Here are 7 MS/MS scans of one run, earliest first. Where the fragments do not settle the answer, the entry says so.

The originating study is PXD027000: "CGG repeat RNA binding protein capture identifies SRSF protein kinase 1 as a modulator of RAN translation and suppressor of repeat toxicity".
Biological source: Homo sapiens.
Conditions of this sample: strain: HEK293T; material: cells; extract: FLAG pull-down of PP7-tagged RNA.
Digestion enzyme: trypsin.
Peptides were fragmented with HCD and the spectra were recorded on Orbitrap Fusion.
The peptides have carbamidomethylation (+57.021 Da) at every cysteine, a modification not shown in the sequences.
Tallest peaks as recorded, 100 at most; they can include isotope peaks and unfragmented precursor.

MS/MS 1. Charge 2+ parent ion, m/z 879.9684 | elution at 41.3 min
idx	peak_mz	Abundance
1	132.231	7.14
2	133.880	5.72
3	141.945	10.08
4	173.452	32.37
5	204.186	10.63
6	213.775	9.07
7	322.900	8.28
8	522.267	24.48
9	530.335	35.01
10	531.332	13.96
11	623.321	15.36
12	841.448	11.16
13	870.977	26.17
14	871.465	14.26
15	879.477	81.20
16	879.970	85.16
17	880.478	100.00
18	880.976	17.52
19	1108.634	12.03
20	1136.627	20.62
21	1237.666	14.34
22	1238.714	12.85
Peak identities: 522.267 -> y4 | 623.321 -> y5 | 841.448 -> b7 | 870.977 -> parent-H2O²⁺ | 871.465 -> parent-NH3²⁺ | 879.970 -> parent²⁺ | 880.478 -> parent²⁺ 13C | 880.976 -> parent²⁺ 13C2 | 1108.634 -> a10 | 1136.627 -> b10 | 1237.666 -> b11
Leading candidate: R[+6.0201]ELHGQNPVVTPCNK[+4.0251]
Reliability: 0.60

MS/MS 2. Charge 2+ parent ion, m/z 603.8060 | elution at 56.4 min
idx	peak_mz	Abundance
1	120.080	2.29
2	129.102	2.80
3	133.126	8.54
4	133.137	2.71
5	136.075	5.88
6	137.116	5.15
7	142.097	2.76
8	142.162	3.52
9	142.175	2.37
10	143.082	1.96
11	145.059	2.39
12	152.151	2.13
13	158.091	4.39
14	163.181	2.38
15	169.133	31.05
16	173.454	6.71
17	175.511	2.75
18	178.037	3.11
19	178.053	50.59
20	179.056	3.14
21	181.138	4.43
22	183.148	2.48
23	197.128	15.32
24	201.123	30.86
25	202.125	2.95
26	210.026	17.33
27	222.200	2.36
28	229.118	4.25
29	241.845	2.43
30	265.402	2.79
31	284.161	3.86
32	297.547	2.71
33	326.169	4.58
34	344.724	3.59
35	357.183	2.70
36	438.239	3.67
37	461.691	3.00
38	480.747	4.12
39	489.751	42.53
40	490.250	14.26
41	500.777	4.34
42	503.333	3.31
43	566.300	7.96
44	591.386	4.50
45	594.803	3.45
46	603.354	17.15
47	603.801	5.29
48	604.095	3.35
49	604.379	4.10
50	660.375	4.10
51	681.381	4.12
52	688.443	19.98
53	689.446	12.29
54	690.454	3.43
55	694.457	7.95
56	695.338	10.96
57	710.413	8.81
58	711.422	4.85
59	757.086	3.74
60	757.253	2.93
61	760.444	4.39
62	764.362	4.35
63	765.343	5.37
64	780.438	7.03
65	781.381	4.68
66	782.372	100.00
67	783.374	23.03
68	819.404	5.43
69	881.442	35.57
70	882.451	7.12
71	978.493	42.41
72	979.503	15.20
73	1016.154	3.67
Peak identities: 169.133 -> internal PV-CO | 181.138 -> y1 | 197.128 -> internal PV | 201.123 -> a2 | 202.125 -> a2 13C | 229.118 -> b2 | 284.161 -> internal PVS | 326.169 -> b3 | 438.239 -> y3 | 480.747 -> y8-H2O²⁺ | 489.751 -> y8²⁺ | 490.250 -> y8²⁺ 13C | 566.300 -> y4 | 594.803 -> parent-H2O²⁺ | 695.338 -> y5 | 764.362 -> y6-H2O | 765.343 -> y6-NH3 | 782.372 -> y6 | 783.374 -> y6 13C | 881.442 -> y7 | 882.451 -> y7 13C | 978.493 -> y8 | 979.503 -> y8 13C
Leading candidate: DLPVSEQQER[+6.0201]
Reliability: 0.99
Modifications: a heavy SILAC label on R10
Formula: C43[13C]6H81N15O20
Calculated monoisotopic mass: 1205.5984 Da
Precursor error: -0.8 ppm
Bonds covered: 7 of 9
Organism: Homo sapiens

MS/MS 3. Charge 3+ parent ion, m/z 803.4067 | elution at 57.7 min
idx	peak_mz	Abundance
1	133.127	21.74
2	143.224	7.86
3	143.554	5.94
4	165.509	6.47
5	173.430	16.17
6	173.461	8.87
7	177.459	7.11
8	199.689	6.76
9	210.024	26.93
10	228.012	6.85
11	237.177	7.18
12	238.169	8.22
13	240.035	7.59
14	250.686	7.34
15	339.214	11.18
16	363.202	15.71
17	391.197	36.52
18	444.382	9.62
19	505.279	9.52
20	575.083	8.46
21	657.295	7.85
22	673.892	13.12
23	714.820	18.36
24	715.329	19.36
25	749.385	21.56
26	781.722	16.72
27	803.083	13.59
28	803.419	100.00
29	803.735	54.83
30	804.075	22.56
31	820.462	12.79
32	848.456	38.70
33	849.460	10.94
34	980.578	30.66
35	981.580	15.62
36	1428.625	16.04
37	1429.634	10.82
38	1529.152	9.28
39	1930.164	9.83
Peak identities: 133.127 -> y1-H2O | 238.169 -> y2 | 339.214 -> y3 | 657.295 -> y11-H2O²⁺ | 714.820 -> y12²⁺ | 749.385 -> b7 | 820.462 -> a8 | 848.456 -> b8 | 849.460 -> b8 13C | 980.578 -> b9 | 981.580 -> b9 13C | 1428.625 -> y12 | 1429.634 -> y12 13C
Leading candidate: ADR[+6.0201]ETVAVK[+4.0251]PTENNEEEFTSK[+4.0251]
Reliability: 0.90
Modifications: a heavy SILAC label on R3, a SILAC label on K9 and a SILAC label on K21
Formula: C94[13C]6H152[2H]8N28O40
Calculated monoisotopic mass: 2407.2050 Da
Precursor error: -2.8 ppm
Bonds covered: 5 of 20
Organism: Homo sapiens

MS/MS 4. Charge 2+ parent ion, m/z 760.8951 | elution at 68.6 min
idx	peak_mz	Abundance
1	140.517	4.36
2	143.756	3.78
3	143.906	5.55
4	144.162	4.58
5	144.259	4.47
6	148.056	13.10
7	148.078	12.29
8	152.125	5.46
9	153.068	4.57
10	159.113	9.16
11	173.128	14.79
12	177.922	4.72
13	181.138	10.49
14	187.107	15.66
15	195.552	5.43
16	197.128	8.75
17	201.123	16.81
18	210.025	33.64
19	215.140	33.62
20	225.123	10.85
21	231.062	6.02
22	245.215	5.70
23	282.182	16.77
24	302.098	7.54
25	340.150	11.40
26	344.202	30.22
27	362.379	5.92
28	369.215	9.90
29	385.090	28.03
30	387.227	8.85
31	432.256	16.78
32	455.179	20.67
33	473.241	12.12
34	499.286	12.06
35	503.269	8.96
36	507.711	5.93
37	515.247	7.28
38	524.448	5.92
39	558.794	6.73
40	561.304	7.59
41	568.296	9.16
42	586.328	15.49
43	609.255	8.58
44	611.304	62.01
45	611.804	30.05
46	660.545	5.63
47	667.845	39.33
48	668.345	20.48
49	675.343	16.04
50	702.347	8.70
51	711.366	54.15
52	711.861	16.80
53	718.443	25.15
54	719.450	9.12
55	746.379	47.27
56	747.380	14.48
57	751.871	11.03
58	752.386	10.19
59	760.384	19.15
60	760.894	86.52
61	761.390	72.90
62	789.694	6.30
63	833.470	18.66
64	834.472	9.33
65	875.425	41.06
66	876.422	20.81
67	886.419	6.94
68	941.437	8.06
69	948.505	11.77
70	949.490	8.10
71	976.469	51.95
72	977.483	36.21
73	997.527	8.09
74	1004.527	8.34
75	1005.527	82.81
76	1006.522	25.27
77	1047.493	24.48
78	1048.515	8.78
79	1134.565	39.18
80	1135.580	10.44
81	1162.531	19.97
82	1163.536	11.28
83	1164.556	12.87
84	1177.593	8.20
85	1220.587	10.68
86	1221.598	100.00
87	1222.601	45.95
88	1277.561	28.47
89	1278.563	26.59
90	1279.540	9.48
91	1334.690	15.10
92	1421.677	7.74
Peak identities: 159.113 -> a2 | 173.128 -> internal SI-CO | 181.138 -> y1 | 187.107 -> b2 | 201.123 -> internal SI | 231.062 -> internal DD | 282.182 -> b3-H2O | 302.098 -> internal EGD | 344.202 -> y2 | 369.215 -> b4-H2O | 387.227 -> b4 | 473.241 -> y3 | 503.269 -> y8²⁺ | 586.328 -> y4 | 611.304 -> y10²⁺ | 611.804 -> y10²⁺ 13C | 667.845 -> y11²⁺ | 668.345 -> y11²⁺ 13C | 702.347 -> y12-H2O²⁺ | 711.366 -> y12²⁺ | 711.861 -> y12²⁺ 13C | 718.443 -> y5 | 719.450 -> y5 13C | 752.386 -> parent-NH3²⁺ | 760.894 -> parent²⁺ | 761.390 -> parent²⁺ 13C | 833.470 -> y6 | 834.472 -> y6 13C | 948.505 -> y7 | 1005.527 -> y8 | 1006.522 -> y8 13C | 1134.565 -> y9 | 1177.593 -> b11 | 1221.598 -> y10 | 1222.601 -> y10 13C | 1334.690 -> y11
Leading candidate: VSISEGDDK[+4.0251]IEYR[+6.0201]
Reliability: 0.99
Modifications: a SILAC label on K9 and a heavy SILAC label on R13
Formula: C58[13C]6H99[2H]4N17O25
Calculated monoisotopic mass: 1519.7763 Da
Precursor error: -0.5 ppm
Bonds covered: 12 of 12
Organism: Homo sapiens

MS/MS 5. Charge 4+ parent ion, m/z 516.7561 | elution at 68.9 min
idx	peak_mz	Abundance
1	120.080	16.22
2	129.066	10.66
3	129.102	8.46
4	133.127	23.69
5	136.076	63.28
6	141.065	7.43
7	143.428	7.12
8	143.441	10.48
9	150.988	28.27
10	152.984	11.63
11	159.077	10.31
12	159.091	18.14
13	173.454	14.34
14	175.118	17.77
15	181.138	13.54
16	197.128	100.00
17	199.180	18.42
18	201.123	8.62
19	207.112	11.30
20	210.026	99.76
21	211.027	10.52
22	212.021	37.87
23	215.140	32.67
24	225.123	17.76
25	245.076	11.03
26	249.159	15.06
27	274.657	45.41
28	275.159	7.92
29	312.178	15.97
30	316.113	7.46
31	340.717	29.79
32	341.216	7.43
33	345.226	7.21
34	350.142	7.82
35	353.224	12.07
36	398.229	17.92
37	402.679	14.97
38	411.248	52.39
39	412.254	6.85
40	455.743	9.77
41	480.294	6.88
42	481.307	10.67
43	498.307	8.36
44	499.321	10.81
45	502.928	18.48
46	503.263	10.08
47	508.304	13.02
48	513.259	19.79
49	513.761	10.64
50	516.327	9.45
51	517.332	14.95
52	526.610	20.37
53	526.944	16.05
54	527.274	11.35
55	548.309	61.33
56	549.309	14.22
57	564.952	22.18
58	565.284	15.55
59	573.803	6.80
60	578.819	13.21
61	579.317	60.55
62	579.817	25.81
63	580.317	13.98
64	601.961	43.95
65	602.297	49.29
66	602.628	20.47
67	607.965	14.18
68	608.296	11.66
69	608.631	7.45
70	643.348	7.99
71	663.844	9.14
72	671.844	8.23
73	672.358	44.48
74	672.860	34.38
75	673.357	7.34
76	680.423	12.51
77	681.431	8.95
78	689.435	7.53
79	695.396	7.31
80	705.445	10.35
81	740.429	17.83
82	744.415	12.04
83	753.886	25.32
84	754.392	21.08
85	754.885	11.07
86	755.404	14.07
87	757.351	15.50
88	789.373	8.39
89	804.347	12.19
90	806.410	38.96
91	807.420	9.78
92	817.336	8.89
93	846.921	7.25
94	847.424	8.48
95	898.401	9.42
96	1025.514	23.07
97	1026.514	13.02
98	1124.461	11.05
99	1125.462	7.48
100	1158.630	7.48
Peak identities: 136.076 -> Imm-Y | 159.091 -> Imm-W | 181.138 -> y1 | 215.140 -> a2 | 225.123 -> b2-H2O | 245.076 -> internal ED | 274.657 -> y4²⁺ | 275.159 -> y4²⁺ 13C | 312.178 -> y2 | 316.113 -> internal EDA | 340.717 -> y5²⁺ | 341.216 -> y5²⁺ 13C | 398.229 -> y6²⁺ | 411.248 -> y3 | 412.254 -> y3 13C | 455.743 -> y7²⁺ | 502.928 -> y11³⁺ | 503.263 -> y11³⁺ 13C | 513.259 -> y8²⁺ | 513.761 -> y8²⁺ 13C | 526.610 -> y12³⁺ | 526.944 -> y12³⁺ 13C | 527.274 -> y12³⁺ 13C2 | 548.309 -> y4 | 549.309 -> y4 13C | 564.952 -> y13³⁺ | 565.284 -> y13³⁺ 13C | 579.317 -> y9²⁺ | 579.817 -> y9²⁺ 13C | 580.317 -> y9²⁺ 13C2 | 607.965 -> y14³⁺ | 608.296 -> y14³⁺ 13C | 608.631 -> y14³⁺ 13C2 | 663.844 -> y10-NH3²⁺ | 672.358 -> y10²⁺ | 672.860 -> y10²⁺ 13C | 673.357 -> y10²⁺ 13C2 | 680.423 -> y5 | 681.431 -> y5 13C | 753.886 -> y11²⁺ | 754.392 -> y11²⁺ 13C | 846.921 -> y13²⁺ | 847.424 -> y13²⁺ 13C | 1025.514 -> y8 | 1026.514 -> y8 13C
Leading candidate: ELEDAYWK[+4.0251]DDDK[+4.0251]HVMR[+6.0201]
Reliability: 0.99
Modifications: a SILAC label on K8, a SILAC label on K12 and a heavy SILAC label on R16
Formula: C83[13C]6H124[2H]8N24O30S
Calculated monoisotopic mass: 2062.9965 Da
Precursor error: -0.6 ppm
Bonds covered: 14 of 15
Organism: Homo sapiens

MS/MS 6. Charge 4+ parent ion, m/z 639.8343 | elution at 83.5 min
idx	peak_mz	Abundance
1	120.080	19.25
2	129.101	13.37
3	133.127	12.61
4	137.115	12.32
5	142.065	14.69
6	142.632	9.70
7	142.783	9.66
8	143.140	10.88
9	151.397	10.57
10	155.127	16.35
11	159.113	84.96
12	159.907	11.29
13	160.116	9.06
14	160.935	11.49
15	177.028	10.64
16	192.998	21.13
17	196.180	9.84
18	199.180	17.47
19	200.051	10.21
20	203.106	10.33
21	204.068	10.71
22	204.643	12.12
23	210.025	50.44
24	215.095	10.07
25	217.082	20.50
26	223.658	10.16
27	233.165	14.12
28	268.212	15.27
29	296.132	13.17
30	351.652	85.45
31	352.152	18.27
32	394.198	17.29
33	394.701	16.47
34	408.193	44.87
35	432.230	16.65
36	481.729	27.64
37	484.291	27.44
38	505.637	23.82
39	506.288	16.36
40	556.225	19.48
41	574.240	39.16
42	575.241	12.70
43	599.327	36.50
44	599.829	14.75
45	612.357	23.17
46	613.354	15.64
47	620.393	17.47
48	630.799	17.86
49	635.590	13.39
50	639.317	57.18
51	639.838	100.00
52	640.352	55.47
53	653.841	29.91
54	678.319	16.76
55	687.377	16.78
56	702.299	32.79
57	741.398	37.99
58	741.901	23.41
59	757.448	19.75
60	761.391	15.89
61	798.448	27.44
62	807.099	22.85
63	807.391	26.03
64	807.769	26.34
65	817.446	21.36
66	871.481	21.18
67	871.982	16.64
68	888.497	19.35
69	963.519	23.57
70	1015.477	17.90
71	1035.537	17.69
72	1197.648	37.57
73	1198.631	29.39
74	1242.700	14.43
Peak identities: 120.080 -> Imm-F | 137.115 -> y1-H2O | 155.127 -> y1 | 268.212 -> y2 | 351.652 -> b6²⁺ | 352.152 -> b6²⁺ 13C | 408.193 -> b7²⁺ | 481.729 -> b8²⁺ | 484.291 -> y4 | 556.225 -> b5-H2O | 574.240 -> b5 | 575.241 -> b5 13C | 599.327 -> y10²⁺ | 599.829 -> y10²⁺ 13C | 620.393 -> y5 | 635.590 -> parent-NH3⁴⁺ | 639.838 -> parent⁴⁺ | 678.319 -> internal PDSHQL | 702.299 -> b6 | 741.398 -> y13²⁺ | 741.901 -> y13²⁺ 13C | 807.099 -> y21³⁺ | 871.481 -> y15²⁺ | 871.982 -> y15²⁺ 13C | 963.519 -> y8 | 1197.648 -> y10
Leading candidate: HPDSHQLFIGNLPHEVDK[+8.0142]SELK[+8.0142]
Reliability: 0.99
Modifications: a heavy SILAC label on K18 and a heavy SILAC label on K22
Formula: C101[13C]12H174N28[15N]4O35
Calculated monoisotopic mass: 2555.3103 Da
Precursor error: -0.9 ppm
Bonds covered: 12 of 21
Organism: Homo sapiens

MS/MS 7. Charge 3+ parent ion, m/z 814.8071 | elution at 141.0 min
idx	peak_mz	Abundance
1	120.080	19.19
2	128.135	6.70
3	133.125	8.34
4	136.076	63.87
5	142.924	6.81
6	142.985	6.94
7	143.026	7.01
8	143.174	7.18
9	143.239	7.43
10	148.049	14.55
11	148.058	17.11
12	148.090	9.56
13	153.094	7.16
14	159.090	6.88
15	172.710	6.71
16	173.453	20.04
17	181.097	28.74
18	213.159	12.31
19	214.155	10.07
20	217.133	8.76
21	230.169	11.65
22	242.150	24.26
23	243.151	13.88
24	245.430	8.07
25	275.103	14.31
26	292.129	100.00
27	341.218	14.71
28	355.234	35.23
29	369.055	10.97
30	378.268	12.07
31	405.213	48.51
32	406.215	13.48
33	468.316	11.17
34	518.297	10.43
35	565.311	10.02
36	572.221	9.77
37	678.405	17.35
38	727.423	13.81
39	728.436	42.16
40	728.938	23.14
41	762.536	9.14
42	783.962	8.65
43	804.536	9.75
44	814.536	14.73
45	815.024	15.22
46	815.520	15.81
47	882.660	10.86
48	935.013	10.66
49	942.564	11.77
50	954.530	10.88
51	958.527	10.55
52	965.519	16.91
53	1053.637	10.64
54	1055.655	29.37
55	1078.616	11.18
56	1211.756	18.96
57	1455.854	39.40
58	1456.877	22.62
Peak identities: 120.080 -> Imm-F | 136.076 -> Imm-Y | 213.159 -> internal LV | 214.155 -> internal QL-CO | 242.150 -> internal QL | 275.103 -> b2-NH3 | 292.129 -> b2 | 341.218 -> internal QLV | 355.234 -> internal QLL | 378.268 -> y3 | 405.213 -> b3 | 406.215 -> b3 13C | 468.316 -> internal LLQL | 518.297 -> b4 | 728.436 -> y13²⁺ | 728.938 -> y13²⁺ 13C | 783.962 -> y14-H2O²⁺ | 942.564 -> y8 | 954.530 -> y17-NH3²⁺ | 1055.655 -> y9 | 1211.756 -> y11 | 1455.854 -> y13
Leading candidate: YQLLQLVEPFGVISNHLILNK[+4.0251]
Reliability: 0.90
Modifications: a SILAC label on K21
Formula: C115H180[2H]4N28O30
Calculated monoisotopic mass: 2441.3984 Da
Precursor error: +0.4 ppm
Bonds covered: 8 of 20
Organism: Homo sapiens